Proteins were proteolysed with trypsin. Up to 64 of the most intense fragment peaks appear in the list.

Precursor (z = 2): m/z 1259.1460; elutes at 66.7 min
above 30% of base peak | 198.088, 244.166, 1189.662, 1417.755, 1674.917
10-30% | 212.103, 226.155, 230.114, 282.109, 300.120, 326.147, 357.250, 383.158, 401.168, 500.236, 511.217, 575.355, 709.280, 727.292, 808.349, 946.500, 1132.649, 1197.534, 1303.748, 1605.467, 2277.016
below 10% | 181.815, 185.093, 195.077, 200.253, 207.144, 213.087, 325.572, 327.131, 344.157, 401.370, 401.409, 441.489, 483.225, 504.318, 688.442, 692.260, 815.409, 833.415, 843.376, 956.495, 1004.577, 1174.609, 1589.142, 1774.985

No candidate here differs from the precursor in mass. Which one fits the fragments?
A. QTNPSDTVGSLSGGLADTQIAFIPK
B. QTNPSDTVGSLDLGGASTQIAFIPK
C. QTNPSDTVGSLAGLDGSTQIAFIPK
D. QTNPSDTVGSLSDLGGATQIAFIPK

Candidate B, QTNPSDTVGSLDLGGASTQIAFIPK. For the b and y ions, the match counts are 10 for A, 13 for B, 11 for C and 10 for D.

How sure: high
Matched peaks: 185.093 -> int(PS) | 212.103 -> b_2-18 | 213.087 -> b_2-17 | 226.155 -> y_2-18 | 230.114 -> b_2 | 244.166 -> y_2 | 282.109 -> int(PSD-18) | 300.120 -> int(PSD) | 326.147 -> b_3-18 | 327.131 -> b_3-17 | 344.157 -> b_3 | 357.250 -> y_3 | 401.168 -> int(PSDT) | 500.236 -> int(PSDTV) | 504.318 -> y_4 | 511.217 -> b_5-17 | 575.355 -> y_5 | 688.442 -> y_6 | 727.292 -> b_7-17 | 843.376 -> b_8 | 1004.577 -> y_9 | 1132.649 -> y_11 | 1189.662 -> y_12 | 1197.534 -> b_12-18 | 1417.755 -> y_14 | 1674.917 -> y_17